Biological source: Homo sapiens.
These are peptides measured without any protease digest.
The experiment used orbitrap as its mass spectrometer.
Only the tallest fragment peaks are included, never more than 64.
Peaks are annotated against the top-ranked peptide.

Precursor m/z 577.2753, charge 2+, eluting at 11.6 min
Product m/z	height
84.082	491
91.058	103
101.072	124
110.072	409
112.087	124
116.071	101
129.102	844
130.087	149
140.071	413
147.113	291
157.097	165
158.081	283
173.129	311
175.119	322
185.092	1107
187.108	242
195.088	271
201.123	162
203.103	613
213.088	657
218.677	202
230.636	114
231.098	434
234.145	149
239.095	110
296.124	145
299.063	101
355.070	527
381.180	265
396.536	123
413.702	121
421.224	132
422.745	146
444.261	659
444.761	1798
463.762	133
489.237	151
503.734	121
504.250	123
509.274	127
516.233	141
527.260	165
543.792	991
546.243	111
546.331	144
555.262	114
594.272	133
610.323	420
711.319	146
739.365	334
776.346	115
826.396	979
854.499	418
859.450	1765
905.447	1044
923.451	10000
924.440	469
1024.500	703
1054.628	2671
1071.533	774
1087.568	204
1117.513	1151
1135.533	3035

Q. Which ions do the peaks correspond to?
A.
y1 +K 147.113
y2 +S 234.145
y3 +M(ox) 381.180
y4 +K 509.274
y5 +T 610.323
y6 +E 739.365
y7 +S 826.396
y7++ 413.702
y8 +P 923.451
y9 +T 1024.500
b2 +ET 231.098
y1-H2O 129.102
y1-NH3 130.087
y8-CH4SO 859.450
y8-H2O 905.447
b2-H2O 213.088
a2 203.103
int(PS-CO) 157.097
int(PS) 185.092
Imm-K-NH3 84.082

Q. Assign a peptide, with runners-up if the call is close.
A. {"ETPSETKM(ox)SK": "secure, 99%"}